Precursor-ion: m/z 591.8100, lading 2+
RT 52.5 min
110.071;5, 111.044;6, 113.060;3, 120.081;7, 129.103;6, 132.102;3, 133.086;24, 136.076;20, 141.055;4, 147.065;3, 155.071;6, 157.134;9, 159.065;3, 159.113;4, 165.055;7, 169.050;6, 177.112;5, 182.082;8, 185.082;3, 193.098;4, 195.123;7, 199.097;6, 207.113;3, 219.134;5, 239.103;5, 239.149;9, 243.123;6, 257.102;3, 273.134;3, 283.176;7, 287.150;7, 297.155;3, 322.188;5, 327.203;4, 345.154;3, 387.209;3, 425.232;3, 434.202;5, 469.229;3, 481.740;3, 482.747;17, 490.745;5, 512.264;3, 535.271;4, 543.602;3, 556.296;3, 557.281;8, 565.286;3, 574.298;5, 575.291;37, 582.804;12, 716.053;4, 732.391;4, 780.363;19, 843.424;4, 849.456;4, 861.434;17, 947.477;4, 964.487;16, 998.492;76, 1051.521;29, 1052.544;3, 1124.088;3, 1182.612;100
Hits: {"ALHERELDSL": "very high, 99%"}
Chemical formula: C50H83N15O18 | Calculated mass: 1181.6041 Da | Precursor mass error: +1.2 ppm | Share of listed intensity explained: 52% | Backbone bonds with an ion: 7 of 9 | From protein: Ankyrin repeat domain-containing protein 12 (ANKRD12, Q6UB98) | Position in protein: 1257-1266 | Stretches of unproven order: R5-L7
Explained peaks: 1182.612 is parent; 998.492 is y8; 1051.521 is b9; 861.434 is y7; 482.747 is b8++; 964.487 is b8; 582.804 is parent-H2O++; 157.134 is a2; 110.071 is imm(H); 219.134 is y2; 322.188 is b3; 490.745 is y8-H2O++; 843.424 is y7-H2O; 732.391 is y6; 849.456 is b7; 425.232 is b7++; 132.102 is y1; 556.296 is y9++

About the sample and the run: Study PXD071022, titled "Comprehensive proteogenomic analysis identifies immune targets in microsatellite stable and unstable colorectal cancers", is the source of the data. The sample was obtained from Homo sapiens. Sample details: material: primary tumor tissue (colon); clinical group: colorectal adenocarcinoma; extract: HLA class I peptides (W6/32 immunoprecipitation). Digestion protocol: none (no protease). The experiment used Orbitrap Ascend as its mass spectrometer.